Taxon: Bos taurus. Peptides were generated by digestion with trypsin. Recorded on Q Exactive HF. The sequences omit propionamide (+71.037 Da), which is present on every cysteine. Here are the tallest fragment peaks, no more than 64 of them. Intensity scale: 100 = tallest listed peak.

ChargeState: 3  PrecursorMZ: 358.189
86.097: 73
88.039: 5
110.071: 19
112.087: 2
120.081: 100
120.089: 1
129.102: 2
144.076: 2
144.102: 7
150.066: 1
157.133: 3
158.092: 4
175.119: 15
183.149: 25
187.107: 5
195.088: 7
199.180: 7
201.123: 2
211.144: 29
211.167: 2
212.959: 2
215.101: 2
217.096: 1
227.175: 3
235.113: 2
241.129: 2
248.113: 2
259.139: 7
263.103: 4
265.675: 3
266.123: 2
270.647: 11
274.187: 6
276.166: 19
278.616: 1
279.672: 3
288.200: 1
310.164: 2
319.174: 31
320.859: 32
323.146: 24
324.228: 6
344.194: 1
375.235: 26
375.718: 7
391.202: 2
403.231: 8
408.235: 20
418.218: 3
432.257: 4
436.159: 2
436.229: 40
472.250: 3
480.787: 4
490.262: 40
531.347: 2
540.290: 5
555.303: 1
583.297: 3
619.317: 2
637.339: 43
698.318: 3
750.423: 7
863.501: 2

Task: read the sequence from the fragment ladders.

The precursor sits at m/z 358.189 with charge 3+, so the neutral mass is 1071.545 Da.

Take water plus a proton (19.018) as the start and read the y series from the C-terminus:
y1 175.119: +156.101 = R
y2 276.166: +101.047 = T
y3 375.235: +99.069 = V
y4 490.262: +115.027 = D
y6 750.423: +260.161 = a gap that may be F + L/I (this step gives no order)
End of the y ladder to MH+: 322.13 = a stretch that the mass alone does not identify

b ladder from the N-terminus, baseline proton = 1.007:
b2 195.088: +194.081 = a gap that may be G + H (this step gives no order)
b3 266.123: +71.035 = A
b4 323.146: +57.023 = G
b5 436.229: +113.083 = L/I
b6 583.297: +147.068 = F
b7 698.318: +115.021 = D
Delta mass, final b ion to full peptide (MH+ minus water): 356.22 = a stretch that the mass alone does not identify

Reading, N- to C-terminus: [194.081]AGLFDVTR (unresolved stretches are given as masses). L is written for L/I.

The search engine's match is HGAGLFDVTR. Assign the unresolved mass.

HG weighs 194.080, for the gap of 194.081.
Whole peptide: calculated 1071.546 Da, measured 1071.545.

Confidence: 99%
Annotated peaks:
86.10: imm(L/I)
88.04: imm(D)
110.07: imm(H)
112.09: imm(R-NH3)
120.08: imm(F)
158.09: y1-NH3+
175.12: y1+
187.11: int DV-CO
195.09: b2+
201.12: int VT
215.10: int DV
248.11: b3-H2O+
259.14: y2-NH3+
263.10: int FD
266.12: b3+
276.17: y2+
310.16: y5-H2O++
323.15: b4+
375.24: y3+
408.24: a5+
418.22: b5-H2O+
436.23: b5+
472.25: y4-H2O+
490.26: y4+
555.30: a6+
583.30: b6+
619.32: y5-H2O+
698.32: b7+
750.42: y6+
Apparently also in the isolation window: LPLLPHEVR/3 at m/z 358.55, with b2+ 211.14, y2+ 274.19, b3+ 324.23, y3+ 403.23, y4+ 540.29, y5+ 637.34